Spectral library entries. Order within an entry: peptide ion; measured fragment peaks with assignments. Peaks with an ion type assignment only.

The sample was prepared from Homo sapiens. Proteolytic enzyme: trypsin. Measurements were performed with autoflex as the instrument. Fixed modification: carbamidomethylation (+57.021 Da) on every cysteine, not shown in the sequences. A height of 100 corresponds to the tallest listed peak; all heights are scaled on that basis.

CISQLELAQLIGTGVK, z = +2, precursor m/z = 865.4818
246.125,59.4 <a2> | 274.121,22.6 <b2>
329.181,14.5 <ISQ internal> | 361.149,14.0 <b3>
442.263,23.1 <ISQL internal> | 458.225,17.4 <SQLE internal>
461.266,80.5 <y5> | 471.197,24.1 <b4-18>
489.209,35.7 <b4> | 574.350,43.2 <y6>
602.292,83.5 <b5> | 687.436,65.6 <y7>
731.335,60.6 <b6> | 815.501,79.8 <y8>
816.424,18.7 <a7> | 844.420,21.6 <b7>
886.528,100.0 <y9> | 915.460,22.6 <b8>
999.615,66.4 <y10> | 1128.654,81.2 <y11>
1241.750,17.3 <y12>
ID confidence: 0.99